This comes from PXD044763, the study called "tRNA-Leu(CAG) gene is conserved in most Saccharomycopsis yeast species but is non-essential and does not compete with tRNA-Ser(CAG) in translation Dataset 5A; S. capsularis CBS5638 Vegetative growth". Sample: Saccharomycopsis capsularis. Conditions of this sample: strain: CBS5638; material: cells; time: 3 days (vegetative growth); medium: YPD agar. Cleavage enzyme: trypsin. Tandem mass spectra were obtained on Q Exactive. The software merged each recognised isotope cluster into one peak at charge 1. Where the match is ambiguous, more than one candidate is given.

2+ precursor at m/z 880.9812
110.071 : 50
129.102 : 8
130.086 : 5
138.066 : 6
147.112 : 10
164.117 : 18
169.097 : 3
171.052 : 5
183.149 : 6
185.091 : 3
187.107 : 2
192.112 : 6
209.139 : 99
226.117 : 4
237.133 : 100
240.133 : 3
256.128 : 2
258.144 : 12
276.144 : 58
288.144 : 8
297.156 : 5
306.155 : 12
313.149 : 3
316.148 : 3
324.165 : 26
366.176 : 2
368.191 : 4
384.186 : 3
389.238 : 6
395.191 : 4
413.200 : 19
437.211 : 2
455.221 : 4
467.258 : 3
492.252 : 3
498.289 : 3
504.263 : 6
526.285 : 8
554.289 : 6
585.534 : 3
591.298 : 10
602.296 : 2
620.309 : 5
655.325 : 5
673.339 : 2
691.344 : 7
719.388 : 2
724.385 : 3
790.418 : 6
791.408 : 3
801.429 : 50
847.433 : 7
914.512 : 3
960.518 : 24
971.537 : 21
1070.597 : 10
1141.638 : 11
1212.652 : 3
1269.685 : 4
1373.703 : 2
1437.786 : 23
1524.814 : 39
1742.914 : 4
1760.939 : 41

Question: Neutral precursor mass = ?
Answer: The expression (m/z − 1.00728) × 2 evaluates to 1759.948 Da.

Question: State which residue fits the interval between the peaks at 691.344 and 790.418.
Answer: It works out to 99.074, which fits valine (V) (residue mass 99.068).

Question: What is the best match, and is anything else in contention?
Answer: HVSPAGAAVGLPLSDIEK
Certainty: almost certain

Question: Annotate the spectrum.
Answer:
110.071,Imm-H
129.102,y1-H2O
130.086,y1-NH3
147.112,y1
169.097,internal-PA
185.091,internal-SP
187.107,internal-VS
209.139,a2
226.117,internal-PAG
237.133,b2
256.128,internal-SPA
258.144,y2-H2O
297.156,internal-PAGA
306.155,b3-H2O
313.149,internal-SPAG
316.148,internal-LSD
324.165,b3
368.191,internal-PAGAA
389.238,y3
413.200,internal-PLSD
467.258,internal-PAGAAV
492.252,b5
504.263,y4
526.285,internal-PLSDI
591.298,y5
602.296,b7-H2O
620.309,b7
655.325,internal-PLSDIE
673.339,b8-H2O
691.344,b8
719.388,y15++
790.418,b9
801.429,y7
847.433,b10
914.512,y8
960.518,b11
971.537,y9
1070.597,y10
1141.638,y11
1212.652,y12
1269.685,y13
1437.786,y15
1524.814,y16
1760.939,prec

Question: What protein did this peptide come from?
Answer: Bifunctional phosphoribosylaminoimidazolecarboxamide formyltransferase/IMP cyclohydrolase (DASC09_018750, A0AAV5QJJ6, Saccharomycopsis crataegensis), residues 264 to 281.